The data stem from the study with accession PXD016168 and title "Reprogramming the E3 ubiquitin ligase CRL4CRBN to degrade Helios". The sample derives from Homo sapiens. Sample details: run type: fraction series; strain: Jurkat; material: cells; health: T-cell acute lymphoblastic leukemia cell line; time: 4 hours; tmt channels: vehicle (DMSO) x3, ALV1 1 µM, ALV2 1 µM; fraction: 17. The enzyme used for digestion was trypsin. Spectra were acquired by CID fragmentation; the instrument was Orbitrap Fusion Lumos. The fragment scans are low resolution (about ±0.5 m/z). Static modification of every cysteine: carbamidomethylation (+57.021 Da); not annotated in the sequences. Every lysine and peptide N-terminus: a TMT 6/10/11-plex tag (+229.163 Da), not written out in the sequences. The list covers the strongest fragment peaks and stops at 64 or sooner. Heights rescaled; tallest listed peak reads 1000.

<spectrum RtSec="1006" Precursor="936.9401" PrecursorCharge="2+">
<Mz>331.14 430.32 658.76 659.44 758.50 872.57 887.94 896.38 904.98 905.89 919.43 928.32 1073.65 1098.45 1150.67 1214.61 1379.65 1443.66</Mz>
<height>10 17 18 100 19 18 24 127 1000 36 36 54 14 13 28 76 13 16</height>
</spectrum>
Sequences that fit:
1. TVNDVNSNNNM[Oxidation]SYR | 90%
PTMs: oxidation on M11 | Theoretical neutral mass: 1871.8635 Da | Error: +1.2 ppm | Bond coverage: 5 of 13 | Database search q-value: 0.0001 | Protein match: Activating transcription factor 7-interacting protein 1 (ATF7IP, Q6VMQ6) | Organism: Homo sapiens | Observed mass: 1871.866 Da | Order taken from the database: T1-V2, N3-D4, S7-N8, N9-R14
Labelled peaks: b2 at 430.32 | b4 at 659.44 | b5 at 758.50 | b6 at 872.57 | y7-H2O at 896.38 | b8 at 1073.65 | y10 at 1214.61 | y12 at 1443.66